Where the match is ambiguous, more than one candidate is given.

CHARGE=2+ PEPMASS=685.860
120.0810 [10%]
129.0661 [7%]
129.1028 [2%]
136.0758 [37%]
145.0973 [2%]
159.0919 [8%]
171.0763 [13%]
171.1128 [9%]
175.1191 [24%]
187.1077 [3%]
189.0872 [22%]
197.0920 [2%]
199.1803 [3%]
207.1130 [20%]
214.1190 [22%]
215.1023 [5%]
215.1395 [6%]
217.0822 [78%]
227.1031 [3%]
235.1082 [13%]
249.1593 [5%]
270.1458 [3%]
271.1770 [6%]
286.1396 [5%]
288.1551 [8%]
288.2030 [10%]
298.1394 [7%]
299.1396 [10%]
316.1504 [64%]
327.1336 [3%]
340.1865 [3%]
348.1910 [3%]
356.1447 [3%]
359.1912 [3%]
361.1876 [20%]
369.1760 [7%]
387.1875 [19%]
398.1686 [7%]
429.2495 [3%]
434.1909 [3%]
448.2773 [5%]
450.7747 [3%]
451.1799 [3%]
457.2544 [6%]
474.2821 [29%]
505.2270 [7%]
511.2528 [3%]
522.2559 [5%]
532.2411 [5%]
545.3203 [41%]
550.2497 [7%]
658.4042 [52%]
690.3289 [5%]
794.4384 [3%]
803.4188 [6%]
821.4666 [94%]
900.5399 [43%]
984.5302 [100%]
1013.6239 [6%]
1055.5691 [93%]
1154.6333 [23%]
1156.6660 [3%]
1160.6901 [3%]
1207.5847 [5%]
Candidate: TDVAYYLAWIR
Match confidence: firm, 99%
Chemical formula: C66H95N15O17 | Monoisotopic mass: 1369.7030 Da | Share of listed intensity explained: 81% | Species: Homo sapiens | Neutral mass: 1369.705 Da | Stretches of unproven order: T1-D2
Assigned peaks: [(175.1191, "y1"), (288.2030, "y2"), (474.2821, "y3"), (545.3203, "y4"), (658.4042, "y5"), (821.4666, "y6"), (984.5302, "y7"), (1055.5691, "y8"), (1154.6333, "y9"), (217.0822, "b2"), (316.1504, "b3"), (387.1875, "b4"), (550.2497, "b5"), (271.1770, "y2-NH3"), (457.2544, "y3-NH3"), (298.1394, "b3-H2O"), (369.1760, "b4-H2O"), (532.2411, "b5-H2O"), (189.0872, "a2"), (288.1551, "a3"), (359.1912, "a4"), (522.2559, "a5"), (171.1128, "int(VA)"), (187.1077, "int(DV-CO)"), (207.1130, "int(AY-CO)"), (215.1023, "int(DV)"), (235.1082, "int(AY)"), (286.1396, "int(DVA)"), (299.1396, "int(YY-CO)"), (327.1336, "int(YY)"), (348.1910, "int(YLA)"), (398.1686, "int(AYY)"), (511.2528, "int(AYYL)"), (136.0758, "imm Y"), (159.0919, "imm W")]

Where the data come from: Sample species: Homo sapiens. Precursor fragmentation: HCD.